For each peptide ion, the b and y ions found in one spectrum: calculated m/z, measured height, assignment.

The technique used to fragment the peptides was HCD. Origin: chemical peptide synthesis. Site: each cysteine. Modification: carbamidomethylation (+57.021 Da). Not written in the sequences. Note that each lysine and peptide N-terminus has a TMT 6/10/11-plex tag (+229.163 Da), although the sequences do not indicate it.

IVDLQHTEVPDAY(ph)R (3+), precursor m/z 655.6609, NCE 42
175.119; 31 = y1,
343.254; 30 = b1,
351.136; 2 = y5++,
418.149; 3 = y2,
442.323; 13 = b2,
468.279; 8 = b6++,
489.186; 49 = y3,
518.803; 6 = b7++,
557.350; 100 = b3,
583.324; 3 = b8++,
604.213; 7 = y4,
670.434; 32 = b4,
701.265; 43 = y5,
798.492; 44 = b5,
800.334; 12 = y6,
929.376; 4 = y7,
1030.424; 9 = y8

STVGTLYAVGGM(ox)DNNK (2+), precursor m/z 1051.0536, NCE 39
317.202; 45 = b1,
376.276; 77 = y1,
418.250; 91 = b2,
490.319; 40 = y2,
517.318; 55 = b3,
574.340; 48 = b4,
604.362; 88 = y3,
675.387; 100 = b5,
719.389; 23 = y4,
788.472; 71 = b6,
951.535; 56 = b7,
980.467; 13 = y7,
1022.572; 44 = b8,
1121.640; 23 = b9,
1178.662; 7 = b10

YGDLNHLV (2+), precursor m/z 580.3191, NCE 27
231.170; 5 = y2,
368.229; 5 = y3,
465.238; 100 = b6++,
482.272; 1 = y4,
521.780; 45 = b7++,
565.282; 9 = b3,
595.356; 2 = y5,
678.366; 3 = b4,
792.409; 30 = b5,
929.468; 5 = b6

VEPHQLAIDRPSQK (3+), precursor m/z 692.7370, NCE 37
329.239; 28 = b1,
346.700; 9 = b4++,
376.276; 30 = y1,
410.729; 28 = b5++,
422.764; 37 = y5++,
458.281; 53 = b2,
467.271; 12 = b6++,
502.790; 16 = b7++,
555.334; 7 = b3,
572.338; 7 = y8++,
591.366; 5 = y3,
628.880; 7 = y9++,
688.419; 35 = y4,
692.393; 100 = b4,
694.896; 9 = b10++,
761.439; 12 = y11++,
809.965; 51 = y12++,
820.451; 7 = b5,
844.520; 7 = y5,
850.968; 5 = b13++,
874.486; 19 = y13++,
959.547; 26 = y6,
1072.631; 5 = y7,
1143.668; 9 = y8,
1232.684; 9 = b9,
1384.811; 5 = y10

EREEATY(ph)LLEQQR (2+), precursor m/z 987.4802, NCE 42
175.119; 100 = y1,
303.178; 22 = y2,
359.213; 27 = b1,
431.236; 43 = y3,
515.314; 19 = b2,
560.279; 16 = y4,
594.760; 21 = b7++,
644.357; 9 = b3,
651.302; 11 = b8++,
673.363; 6 = y5,
773.399; 20 = b4,
786.447; 4 = y6,
945.484; 4 = b6,
1201.561; 4 = y9

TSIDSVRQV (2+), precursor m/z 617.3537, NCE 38
118.086; 1 = y1,
246.145; 8 = y2,
331.218; 21 = b1,
402.246; 8 = y3,
418.250; 15 = b2,
494.785; 60 = b7++,
501.314; 5 = y4,
531.334; 14 = b3,
558.814; 16 = b8++,
588.346; 98 = y5,
646.361; 100 = b4,
703.373; 9 = y6,
733.393; 45 = b5,
816.457; 6 = y7,
832.461; 22 = b6,
903.489; 20 = y8

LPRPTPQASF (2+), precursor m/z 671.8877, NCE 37
166.086; 25 = y1,
253.118; 22 = y2,
343.254; 52 = b1,
397.758; 7 = b5++,
446.284; 4 = b6++,
510.314; 46 = b7++,
545.832; 24 = b8++,
549.267; 23 = y5,
589.348; 30 = b9++,
596.408; 7 = b3,
747.367; 8 = y7,
794.509; 17 = b5,
891.561; 2 = b6,
903.468; 2 = y8,
1000.521; 100 = y9,
1019.620; 12 = b7,
1090.657; 8 = b8,
1177.689; 3 = b9

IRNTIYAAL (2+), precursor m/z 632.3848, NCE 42
132.102; 37 = y1,
203.139; 32 = y2,
274.176; 2 = y3,
343.254; 8 = b1,
357.727; 61 = b4++,
414.269; 55 = b5++,
495.800; 100 = b6++,
499.355; 7 = b2,
531.319; 47 = b7++,
566.837; 8 = b8++,
613.398; 3 = b3,
714.446; 15 = b4,
827.530; 23 = b5,
921.515; 3 = y8,
990.593; 17 = b6,
1061.630; 9 = b7,
1132.668; 1 = b8

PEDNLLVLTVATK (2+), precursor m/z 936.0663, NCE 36
376.276; 60 = y1,
456.266; 33 = b2,
477.323; 40 = y2,
548.361; 57 = y3,
571.292; 100 = b3,
647.429; 20 = y4,
685.335; 50 = b4,
748.477; 47 = y5,
798.419; 42 = b5,
861.561; 47 = y6,
911.504; 75 = b6,
960.629; 32 = y7,
1010.572; 58 = b7,
1073.713; 29 = y8,
1123.656; 37 = b8

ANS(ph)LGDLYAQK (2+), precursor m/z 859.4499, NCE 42
301.207; 90 = b1,
376.276; 100 = y1,
415.250; 75 = b2,
504.334; 53 = y2,
575.371; 65 = y3,
738.435; 37 = y4,
851.519; 33 = y5,
867.381; 7 = b6,
966.546; 6 = y6,
1023.567; 15 = y7,
1136.651; 7 = y8

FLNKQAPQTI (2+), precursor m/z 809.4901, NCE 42
132.102; 8 = y1,
233.150; 6 = y2,
361.208; 3 = y3,
377.239; 73 = b1,
458.261; 12 = y4,
490.323; 37 = b2,
529.298; 3 = y5,
545.345; 100 = b5++,
580.863; 53 = b6++,
604.366; 30 = b3,
629.390; 6 = b7++,
693.419; 15 = b8++,
743.943; 2 = b9++,
961.624; 13 = b4,
1014.615; 3 = y7,
1089.682; 16 = b5,
1128.657; 3 = y8,
1160.719; 4 = b6,
1241.741; 2 = y9

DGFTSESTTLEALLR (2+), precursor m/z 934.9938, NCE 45
175.119; 100 = y1,
288.203; 14 = y2,
345.197; 62 = b1,
401.287; 9 = y3,
402.219; 44 = b2,
472.324; 43 = y4,
549.287; 42 = b3,
601.367; 6 = y5,
650.335; 39 = b4,
714.451; 6 = y6,
737.367; 29 = b5,
815.499; 5 = y7,
866.409; 42 = b6,
916.546; 3 = y8,
953.441; 21 = b7,
1003.578; 9 = y9,
1054.489; 10 = b8,
1132.621; 2 = y10,
1155.537; 8 = b9,
1219.653; 4 = y11,
1268.621; 2 = b10,
1320.701; 2 = y12,
1397.663; 2 = b11,
1524.790; 5 = y14

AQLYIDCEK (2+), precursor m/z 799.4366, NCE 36
301.207; 57 = b1,
376.276; 52 = y1,
429.266; 87 = b2,
505.318; 13 = y2,
542.350; 63 = b3,
665.349; 100 = y3,
705.413; 75 = b4,
780.376; 58 = y4,
818.497; 32 = b5,
893.460; 42 = y5,
933.524; 71 = b6,
1056.523; 53 = y6,
1093.555; 8 = b7,
1169.607; 28 = y7,
1222.598; 14 = b8,
1297.666; 19 = y8

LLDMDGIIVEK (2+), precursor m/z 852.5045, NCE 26
343.254; 34 = b1,
376.276; 43 = y1,
456.338; 26 = b2,
505.318; 29 = y2,
571.365; 91 = b3,
604.387; 29 = y3,
702.406; 14 = b4,
717.471; 33 = y4,
817.433; 100 = b5,
830.555; 4 = y5,
874.454; 8 = b6,
887.576; 99 = y6,
987.538; 29 = b7,
1002.603; 14 = y7,
1100.622; 23 = b8,
1133.644; 61 = y8,
1199.691; 14 = b9,
1248.671; 22 = y9,
1328.733; 20 = b10,
1361.755; 17 = y10